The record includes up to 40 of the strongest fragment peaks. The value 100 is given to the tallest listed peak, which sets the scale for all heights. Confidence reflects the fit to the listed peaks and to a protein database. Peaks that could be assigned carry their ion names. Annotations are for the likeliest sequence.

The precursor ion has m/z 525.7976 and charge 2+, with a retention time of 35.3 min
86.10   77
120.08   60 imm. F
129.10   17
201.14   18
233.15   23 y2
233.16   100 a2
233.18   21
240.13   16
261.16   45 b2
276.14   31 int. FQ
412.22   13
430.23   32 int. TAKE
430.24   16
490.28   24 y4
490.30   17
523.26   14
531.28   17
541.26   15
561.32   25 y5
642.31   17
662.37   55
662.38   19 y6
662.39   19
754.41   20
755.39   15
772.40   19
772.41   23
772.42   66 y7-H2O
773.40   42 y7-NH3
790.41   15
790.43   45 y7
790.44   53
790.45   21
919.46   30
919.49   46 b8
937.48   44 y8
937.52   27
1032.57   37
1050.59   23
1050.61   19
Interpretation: IFQTAKETL (99%)
Modified residues: none | Monoisotopic mass: 1049.5757 Da | Intensity explained: 49% | Species: Homo sapiens | Order taken from the database: K6-E7

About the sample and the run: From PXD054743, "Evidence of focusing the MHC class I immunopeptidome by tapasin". The sample comes from Homo sapiens. Recorded for this sample: strain: LCL 721.220; material: B-lymphoblast cell line; genotype: HLA-B*44:05 with tapasin; extract: MHC class I immunoaffinity purified peptides, acid eluted; fraction: 4. Protease treatment was omitted before the peptides were measured. The mass spectrometer was TripleTOF 5600.